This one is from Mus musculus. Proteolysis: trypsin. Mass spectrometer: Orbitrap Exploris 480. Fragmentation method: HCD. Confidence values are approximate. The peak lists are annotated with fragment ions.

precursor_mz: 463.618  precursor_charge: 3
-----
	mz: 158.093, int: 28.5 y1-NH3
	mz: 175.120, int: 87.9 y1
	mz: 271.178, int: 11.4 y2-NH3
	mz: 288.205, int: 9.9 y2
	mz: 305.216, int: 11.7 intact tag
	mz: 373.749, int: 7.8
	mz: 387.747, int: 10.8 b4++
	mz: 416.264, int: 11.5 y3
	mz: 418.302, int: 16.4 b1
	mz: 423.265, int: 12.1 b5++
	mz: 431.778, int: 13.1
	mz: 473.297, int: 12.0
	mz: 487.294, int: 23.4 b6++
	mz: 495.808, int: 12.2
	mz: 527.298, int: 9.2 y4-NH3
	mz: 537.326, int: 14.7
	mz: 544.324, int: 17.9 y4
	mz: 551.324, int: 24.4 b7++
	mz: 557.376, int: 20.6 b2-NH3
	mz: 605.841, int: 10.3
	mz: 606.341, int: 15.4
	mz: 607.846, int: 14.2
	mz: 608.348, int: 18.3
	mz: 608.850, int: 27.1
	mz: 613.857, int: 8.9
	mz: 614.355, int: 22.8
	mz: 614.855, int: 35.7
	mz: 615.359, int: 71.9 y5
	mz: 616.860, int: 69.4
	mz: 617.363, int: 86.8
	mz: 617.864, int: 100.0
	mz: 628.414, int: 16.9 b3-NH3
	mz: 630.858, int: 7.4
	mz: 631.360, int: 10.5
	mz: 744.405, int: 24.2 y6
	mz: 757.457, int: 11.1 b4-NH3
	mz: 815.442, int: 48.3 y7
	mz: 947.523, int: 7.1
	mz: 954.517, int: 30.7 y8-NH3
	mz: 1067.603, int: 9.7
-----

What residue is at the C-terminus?
Arginine, i.e. R.

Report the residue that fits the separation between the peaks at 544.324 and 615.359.
The gap is 71.035, which matches alanine (A), residue mass 71.037.

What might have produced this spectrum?
[+304.2071]-LRAEAQQLR
Confidence in the match: confident